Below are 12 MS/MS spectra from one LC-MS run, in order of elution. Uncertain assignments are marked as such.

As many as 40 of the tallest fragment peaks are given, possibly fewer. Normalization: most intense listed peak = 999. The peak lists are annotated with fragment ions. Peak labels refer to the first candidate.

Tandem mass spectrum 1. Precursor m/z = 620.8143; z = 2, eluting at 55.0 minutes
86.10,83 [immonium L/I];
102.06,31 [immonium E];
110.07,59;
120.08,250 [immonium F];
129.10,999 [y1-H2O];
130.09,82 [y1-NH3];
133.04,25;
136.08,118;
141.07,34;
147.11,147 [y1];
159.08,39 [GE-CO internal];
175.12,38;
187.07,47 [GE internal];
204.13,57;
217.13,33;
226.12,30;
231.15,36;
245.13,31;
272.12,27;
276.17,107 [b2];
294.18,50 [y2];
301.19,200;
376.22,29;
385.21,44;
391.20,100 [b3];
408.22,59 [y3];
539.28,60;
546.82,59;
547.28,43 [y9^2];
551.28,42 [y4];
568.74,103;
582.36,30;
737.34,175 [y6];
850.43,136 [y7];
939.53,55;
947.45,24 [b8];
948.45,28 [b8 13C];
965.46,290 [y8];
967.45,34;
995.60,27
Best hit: FKDLGEE[Methyl]NFK (fairly confident, 85%)
Theoretical neutral mass: 1239.6136 Da
Organism: Homo sapiens
Observed mass: 1239.614 Da

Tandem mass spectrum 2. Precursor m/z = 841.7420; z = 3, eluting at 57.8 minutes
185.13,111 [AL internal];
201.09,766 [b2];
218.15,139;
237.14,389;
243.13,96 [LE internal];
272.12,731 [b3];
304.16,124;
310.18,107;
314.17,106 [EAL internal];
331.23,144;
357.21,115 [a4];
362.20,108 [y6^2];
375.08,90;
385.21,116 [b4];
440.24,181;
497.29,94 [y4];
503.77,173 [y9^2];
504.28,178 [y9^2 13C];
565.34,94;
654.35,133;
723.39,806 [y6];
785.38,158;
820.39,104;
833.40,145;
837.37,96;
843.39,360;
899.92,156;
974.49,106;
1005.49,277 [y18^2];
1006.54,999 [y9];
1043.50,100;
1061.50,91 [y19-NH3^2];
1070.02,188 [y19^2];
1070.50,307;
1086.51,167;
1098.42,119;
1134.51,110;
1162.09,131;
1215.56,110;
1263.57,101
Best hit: AEALESQELC[Carbamidomethyl]GTEVPSVPEHGRK (fairly confident, 90%)
Theoretical neutral mass: 2522.2071 Da
Organism: Homo sapiens
Observed mass: 2522.204 Da

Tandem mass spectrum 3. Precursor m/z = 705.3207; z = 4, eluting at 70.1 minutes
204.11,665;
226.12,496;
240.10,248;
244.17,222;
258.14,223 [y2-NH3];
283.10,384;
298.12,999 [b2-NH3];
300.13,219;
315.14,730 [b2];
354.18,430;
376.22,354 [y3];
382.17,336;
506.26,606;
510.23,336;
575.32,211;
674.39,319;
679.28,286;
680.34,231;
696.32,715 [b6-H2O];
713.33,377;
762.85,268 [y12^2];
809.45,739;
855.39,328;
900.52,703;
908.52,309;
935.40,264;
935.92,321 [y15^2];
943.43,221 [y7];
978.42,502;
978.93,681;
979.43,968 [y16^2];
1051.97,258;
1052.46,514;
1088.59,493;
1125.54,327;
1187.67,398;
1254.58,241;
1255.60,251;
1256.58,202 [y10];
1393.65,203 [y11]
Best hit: WQEGNVFSC[Carbamidomethyl]SVMHEALHNH[Oxidation]YTQK (doubtful, 20%); WQEGNVFSC[Carbamidomethyl]SVMHEALH[Oxidation]NHYTQK (doubtful, 20%)
Localization is not certain.
Observed mass: 2817.254 Da

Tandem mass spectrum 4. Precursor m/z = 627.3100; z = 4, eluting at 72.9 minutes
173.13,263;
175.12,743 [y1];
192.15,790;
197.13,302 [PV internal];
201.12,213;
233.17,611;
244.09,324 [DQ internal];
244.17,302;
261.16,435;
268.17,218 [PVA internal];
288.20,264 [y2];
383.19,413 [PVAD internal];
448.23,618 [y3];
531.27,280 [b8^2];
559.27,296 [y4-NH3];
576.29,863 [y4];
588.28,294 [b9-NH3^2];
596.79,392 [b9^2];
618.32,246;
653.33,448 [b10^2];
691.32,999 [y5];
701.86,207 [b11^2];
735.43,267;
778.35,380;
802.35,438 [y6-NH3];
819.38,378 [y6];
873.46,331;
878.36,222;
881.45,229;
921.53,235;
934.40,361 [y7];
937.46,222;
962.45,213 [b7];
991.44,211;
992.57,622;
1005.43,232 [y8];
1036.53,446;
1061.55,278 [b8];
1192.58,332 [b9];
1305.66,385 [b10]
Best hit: FTDHLK[Carbamidomethyl]YVMLPVADQDQC[Carbamidomethyl]IR (doubtful, 30%); FTDH[Carbamidomethyl]LKYVMLPVADQDQC[Carbamidomethyl]IR (doubtful, 25%); [Carbamidomethyl]-FTDHLKYVMLPVADQDQC[Carbamidomethyl]IR (doubtful, 10%); FTD[Carbamidomethyl]HLKYVMLPVADQDQC[Carbamidomethyl]IR (doubtful, 10%)
Localization is not certain.
Observed mass: 2505.211 Da

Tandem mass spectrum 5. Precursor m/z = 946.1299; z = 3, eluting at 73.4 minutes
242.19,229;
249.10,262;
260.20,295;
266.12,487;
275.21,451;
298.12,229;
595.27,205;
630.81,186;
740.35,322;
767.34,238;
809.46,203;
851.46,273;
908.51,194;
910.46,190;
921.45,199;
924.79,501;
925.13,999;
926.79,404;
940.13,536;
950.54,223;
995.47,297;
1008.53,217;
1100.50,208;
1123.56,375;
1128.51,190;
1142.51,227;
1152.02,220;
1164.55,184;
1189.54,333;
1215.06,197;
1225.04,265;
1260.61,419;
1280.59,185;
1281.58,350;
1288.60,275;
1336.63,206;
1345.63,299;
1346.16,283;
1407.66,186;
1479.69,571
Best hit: no confident match
Observed mass: 2835.368 Da

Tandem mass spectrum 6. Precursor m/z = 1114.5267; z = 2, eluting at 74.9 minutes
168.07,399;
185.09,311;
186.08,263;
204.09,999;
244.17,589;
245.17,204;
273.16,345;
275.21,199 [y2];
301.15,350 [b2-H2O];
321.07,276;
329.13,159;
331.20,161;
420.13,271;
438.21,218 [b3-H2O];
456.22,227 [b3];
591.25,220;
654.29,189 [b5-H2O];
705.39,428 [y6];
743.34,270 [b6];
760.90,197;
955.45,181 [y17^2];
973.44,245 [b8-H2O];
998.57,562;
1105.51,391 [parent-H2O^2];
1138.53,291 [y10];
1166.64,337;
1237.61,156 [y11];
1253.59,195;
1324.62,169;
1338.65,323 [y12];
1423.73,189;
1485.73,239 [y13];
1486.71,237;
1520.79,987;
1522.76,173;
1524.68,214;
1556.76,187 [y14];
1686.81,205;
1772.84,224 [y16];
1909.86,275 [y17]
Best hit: [Acetyl]-LYHSEAFTVNFGDTEEAKK (leaning, 75%)
Observed mass: 2227.039 Da

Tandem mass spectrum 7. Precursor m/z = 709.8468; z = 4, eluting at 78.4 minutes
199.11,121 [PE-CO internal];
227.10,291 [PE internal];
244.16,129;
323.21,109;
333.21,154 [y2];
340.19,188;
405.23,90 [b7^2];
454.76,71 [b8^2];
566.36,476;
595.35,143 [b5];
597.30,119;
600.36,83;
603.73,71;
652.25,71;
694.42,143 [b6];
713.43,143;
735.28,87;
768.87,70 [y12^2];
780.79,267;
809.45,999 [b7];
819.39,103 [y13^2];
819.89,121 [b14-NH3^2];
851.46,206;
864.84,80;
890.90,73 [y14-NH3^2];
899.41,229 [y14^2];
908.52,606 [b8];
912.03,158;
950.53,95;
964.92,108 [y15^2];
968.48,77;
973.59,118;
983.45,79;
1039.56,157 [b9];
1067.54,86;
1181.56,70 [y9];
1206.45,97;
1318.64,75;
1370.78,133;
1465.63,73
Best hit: LVRPEVDVMC[Carbamidomethyl]TAFHDNEETFLK[Carboxymethyl]K (doubtful, 35%)
Observed mass: 2835.358 Da

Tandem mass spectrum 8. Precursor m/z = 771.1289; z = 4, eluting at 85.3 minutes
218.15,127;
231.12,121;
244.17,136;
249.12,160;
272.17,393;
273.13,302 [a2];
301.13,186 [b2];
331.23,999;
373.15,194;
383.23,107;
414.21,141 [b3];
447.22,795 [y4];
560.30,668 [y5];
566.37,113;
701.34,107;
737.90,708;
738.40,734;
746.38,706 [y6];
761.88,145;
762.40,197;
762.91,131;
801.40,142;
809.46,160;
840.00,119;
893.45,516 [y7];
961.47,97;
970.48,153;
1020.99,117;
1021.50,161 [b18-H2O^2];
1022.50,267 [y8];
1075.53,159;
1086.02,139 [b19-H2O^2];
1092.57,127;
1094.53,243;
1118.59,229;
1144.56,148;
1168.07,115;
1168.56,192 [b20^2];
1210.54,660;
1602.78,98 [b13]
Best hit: NWIQYK[Acetyl]EGFGHLSPTGTTEFWLGNEK (doubtful, 30%)
Observed mass: 3080.486 Da

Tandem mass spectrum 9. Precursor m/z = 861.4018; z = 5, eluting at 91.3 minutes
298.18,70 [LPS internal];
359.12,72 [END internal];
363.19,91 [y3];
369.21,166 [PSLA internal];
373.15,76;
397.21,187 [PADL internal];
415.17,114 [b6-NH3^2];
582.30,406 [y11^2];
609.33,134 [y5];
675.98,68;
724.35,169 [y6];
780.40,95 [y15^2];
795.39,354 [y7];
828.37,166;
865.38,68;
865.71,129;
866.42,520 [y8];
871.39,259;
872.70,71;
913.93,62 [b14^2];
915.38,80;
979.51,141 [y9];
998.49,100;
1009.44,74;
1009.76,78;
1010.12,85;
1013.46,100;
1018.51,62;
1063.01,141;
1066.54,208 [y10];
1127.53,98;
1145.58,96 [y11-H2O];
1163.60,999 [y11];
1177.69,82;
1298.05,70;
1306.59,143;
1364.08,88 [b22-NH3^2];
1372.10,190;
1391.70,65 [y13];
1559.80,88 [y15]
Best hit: EC[Carbamidomethyl]C[Carbamidomethyl]EK[Trimethyl]PLLEKSHC[Carbamidomethyl]IAEVENDEMPADLPSLAADFVESK (doubtful, 20%); EC[Carbamidomethyl]C[Carbamidomethyl]EKPLLEK[Trimethyl]SHC[Carbamidomethyl]IAEVENDEMPADLPSLAADFVESK (doubtful, 15%)
Localization is not certain.
Observed mass: 4301.973 Da

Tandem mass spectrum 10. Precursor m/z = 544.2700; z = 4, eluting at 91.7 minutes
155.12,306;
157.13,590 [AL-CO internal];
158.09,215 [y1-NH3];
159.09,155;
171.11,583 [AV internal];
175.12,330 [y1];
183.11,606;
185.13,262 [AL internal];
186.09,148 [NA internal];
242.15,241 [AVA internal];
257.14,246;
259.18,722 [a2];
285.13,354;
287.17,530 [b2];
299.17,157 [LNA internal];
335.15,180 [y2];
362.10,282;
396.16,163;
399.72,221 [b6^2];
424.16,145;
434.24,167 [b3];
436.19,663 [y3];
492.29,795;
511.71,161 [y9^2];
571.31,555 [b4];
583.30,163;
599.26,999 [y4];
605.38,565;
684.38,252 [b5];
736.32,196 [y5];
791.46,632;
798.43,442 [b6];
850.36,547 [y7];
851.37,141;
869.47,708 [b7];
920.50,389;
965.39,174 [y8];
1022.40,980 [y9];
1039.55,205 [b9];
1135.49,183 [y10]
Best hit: [Delta:H(2)C(2)]-IFFHLNAVALGDGGHYTC[Carbamidomethyl]R (fairly confident, 90%)
Theoretical neutral mass: 2173.0527 Da
Organism: Homo sapiens
Observed mass: 2173.051 Da

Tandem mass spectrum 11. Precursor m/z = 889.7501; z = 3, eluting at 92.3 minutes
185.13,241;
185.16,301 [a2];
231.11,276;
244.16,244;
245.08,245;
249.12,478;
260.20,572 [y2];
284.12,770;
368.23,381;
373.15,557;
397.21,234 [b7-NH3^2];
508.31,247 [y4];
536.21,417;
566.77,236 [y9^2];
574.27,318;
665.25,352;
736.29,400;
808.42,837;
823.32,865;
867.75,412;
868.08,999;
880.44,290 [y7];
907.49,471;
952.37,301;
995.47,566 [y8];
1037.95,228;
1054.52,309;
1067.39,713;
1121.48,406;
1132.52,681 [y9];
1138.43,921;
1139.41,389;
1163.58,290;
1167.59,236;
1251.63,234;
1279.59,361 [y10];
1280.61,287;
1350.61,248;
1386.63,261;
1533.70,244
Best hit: LVR[Deamidated]PEVDVM[Oxidation]C[Carbamidomethyl]TAFHDNEETFLK (doubtful, 35%)
Observed mass: 2666.228 Da

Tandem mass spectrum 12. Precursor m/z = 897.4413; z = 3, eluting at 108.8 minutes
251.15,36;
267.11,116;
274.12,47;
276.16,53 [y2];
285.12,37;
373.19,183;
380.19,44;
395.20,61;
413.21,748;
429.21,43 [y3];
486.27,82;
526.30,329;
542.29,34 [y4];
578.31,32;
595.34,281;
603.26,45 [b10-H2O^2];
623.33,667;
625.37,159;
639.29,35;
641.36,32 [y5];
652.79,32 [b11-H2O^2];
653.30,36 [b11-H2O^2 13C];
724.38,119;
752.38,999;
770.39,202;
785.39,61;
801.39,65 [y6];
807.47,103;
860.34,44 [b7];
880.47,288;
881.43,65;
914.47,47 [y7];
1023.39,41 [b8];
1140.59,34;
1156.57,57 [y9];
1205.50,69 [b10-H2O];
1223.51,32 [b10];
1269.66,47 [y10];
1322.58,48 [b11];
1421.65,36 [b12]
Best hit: RMPC[Carbamidomethyl]AEDYLSVVLNQLC[Carbamidomethyl]VLH[Oxidation]EK (doubtful, 35%)
Observed mass: 2689.302 Da

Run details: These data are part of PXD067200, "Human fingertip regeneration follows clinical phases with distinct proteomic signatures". The sample originates from Homo sapiens. Sample details: material: wound fluid; clinical group: fingertip amputation wound; treatment: silicone finger cap. Protease: trypsin. Which instrument? Q Exactive HF.